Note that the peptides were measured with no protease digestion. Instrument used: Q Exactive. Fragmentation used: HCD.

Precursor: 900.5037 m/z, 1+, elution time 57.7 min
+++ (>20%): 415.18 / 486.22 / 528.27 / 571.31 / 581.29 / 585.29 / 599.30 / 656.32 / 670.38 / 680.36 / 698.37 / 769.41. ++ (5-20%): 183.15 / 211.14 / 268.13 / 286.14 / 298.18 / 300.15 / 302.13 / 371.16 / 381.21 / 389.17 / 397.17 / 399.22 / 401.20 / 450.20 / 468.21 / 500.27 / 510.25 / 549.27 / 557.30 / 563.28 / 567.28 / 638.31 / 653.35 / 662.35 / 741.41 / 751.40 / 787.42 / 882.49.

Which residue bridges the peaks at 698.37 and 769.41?
Gap of 71.04 observed, consistent with residue mass 71.04 for alanine (A).

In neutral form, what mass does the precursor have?
The expression (m/z − 1.00728) × 1 evaluates to 899.496 Da.

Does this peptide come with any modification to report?
No.

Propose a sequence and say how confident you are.
LPSTEAVAL 99%

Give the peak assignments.
y8 787.42
b2 211.14
b3 298.18
b4 399.22
b5 528.27
b6 599.30
b7 698.37
b8 769.41
b4-H2O 381.21
b5-H2O 510.25
b6-H2O 581.29
b7-H2O 680.36
b8-H2O 751.40
a2 183.15
a5 500.27
a6 571.31
a7 670.38
a8 741.41
precursor-H2O 882.49
int PST-H2O 268.13
int PST 286.14
int EAV 300.15
int TEA 302.13
int STEA 389.17
int TEAV 401.20
int PSTE 415.18
int PSTEA 486.22
int PSTEAV 585.29

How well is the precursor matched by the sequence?
From the calculated m/z, 900.5037, an error of 0.0 ppm follows.

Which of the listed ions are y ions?
y8.

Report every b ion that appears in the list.
b2, b3, b4, b5, b6, b7 and b8.